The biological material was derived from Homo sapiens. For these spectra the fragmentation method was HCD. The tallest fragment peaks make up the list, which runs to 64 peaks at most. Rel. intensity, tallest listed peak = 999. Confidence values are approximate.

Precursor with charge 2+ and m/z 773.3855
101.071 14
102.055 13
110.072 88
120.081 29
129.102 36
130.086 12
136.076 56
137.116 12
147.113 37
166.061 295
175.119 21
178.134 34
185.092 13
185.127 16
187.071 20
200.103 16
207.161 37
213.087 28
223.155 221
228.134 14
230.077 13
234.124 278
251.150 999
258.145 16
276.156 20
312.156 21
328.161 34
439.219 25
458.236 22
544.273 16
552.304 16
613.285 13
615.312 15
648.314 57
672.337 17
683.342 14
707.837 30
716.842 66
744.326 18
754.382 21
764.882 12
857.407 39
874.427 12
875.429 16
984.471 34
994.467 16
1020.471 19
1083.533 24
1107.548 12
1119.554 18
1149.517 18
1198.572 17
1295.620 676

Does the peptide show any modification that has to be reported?
No modification to report.

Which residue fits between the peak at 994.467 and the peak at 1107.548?
The residue mass of leucine or isoleucine (L/I) is 113.084, which matches the gap of 113.081.

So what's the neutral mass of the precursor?
Subtract 1.00728 from the m/z and multiply the result by 2: 1544.756 Da.

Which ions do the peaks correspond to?
y1 +K: 147.113
y2 +E: 276.156
y3 +Y: 439.219
y4 +L: 552.304
y5 +M: 683.342
y6 +A: 754.382
y8 +TE: 984.471
y9 +V: 1083.533
y10 +D: 1198.572
y11 +P: 1295.620
y11 2+: 648.314
y12 2+ +H: 716.842
b2 +LH: 251.150
b9: 994.467
b10 +L: 1107.548
y1-H2O: 129.102
y1-NH3: 130.086
y2-H2O: 258.145
y12-H2O 2+: 707.837
a2: 223.155
internal PD-CO: 185.092
internal PD: 213.087
internal PDV: 312.156
internal PDVTEA: 613.285
E immonium: 102.055
H immonium: 110.072
Y immonium: 136.076

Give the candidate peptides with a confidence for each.
LHPDVTEAMLYEK
Certainty: 0.99
Other candidates: nothing close

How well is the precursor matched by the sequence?
The error is +1.3 ppm relative to the theoretical m/z of 773.3845.

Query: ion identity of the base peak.
m/z 251.150 is b2: the first 2 residues (LH), charge 1+.